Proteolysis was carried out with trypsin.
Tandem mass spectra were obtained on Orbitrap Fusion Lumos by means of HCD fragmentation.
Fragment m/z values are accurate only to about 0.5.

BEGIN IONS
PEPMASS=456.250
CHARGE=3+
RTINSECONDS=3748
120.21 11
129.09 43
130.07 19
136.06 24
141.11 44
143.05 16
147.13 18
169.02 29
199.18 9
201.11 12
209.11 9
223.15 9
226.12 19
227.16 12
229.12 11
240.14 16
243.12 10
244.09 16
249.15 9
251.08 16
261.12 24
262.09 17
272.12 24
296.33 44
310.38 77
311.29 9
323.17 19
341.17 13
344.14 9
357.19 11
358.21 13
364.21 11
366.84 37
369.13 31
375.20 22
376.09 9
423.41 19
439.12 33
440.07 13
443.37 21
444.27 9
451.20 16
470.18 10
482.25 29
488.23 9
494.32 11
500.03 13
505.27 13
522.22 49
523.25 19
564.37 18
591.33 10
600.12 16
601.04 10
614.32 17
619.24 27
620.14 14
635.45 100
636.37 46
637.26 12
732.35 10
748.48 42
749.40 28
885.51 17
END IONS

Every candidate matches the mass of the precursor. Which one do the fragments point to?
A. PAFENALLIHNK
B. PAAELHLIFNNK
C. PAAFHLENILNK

PAAELHLIFNNK, labeled B.

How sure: 0.90
Assigned peaks:
147.13  y(1)
261.12  y(2)
375.20  y(3)
522.22  y(4)
748.48  y(6)
885.51  y(7)
443.37  y(7) 2+
500.03  y(8) 2+
564.37  y(9) 2+
169.02  b(2)
240.14  b(3)
369.13  b(4)
482.25  b(5)
619.24  b(6)
310.38  b(6) 2+
732.35  b(7)
366.84  b(7) 2+
423.41  b(8) 2+
129.09  y(1)-H2O
243.12  y(2)-H2O
244.09  y(2)-NH3
357.19  y(3)-H2O
141.11  a(2)
341.17  a(4)
635.45  y(11) 2+ or y(5)
523.25  y(4) isotope
620.14  b(6) isotope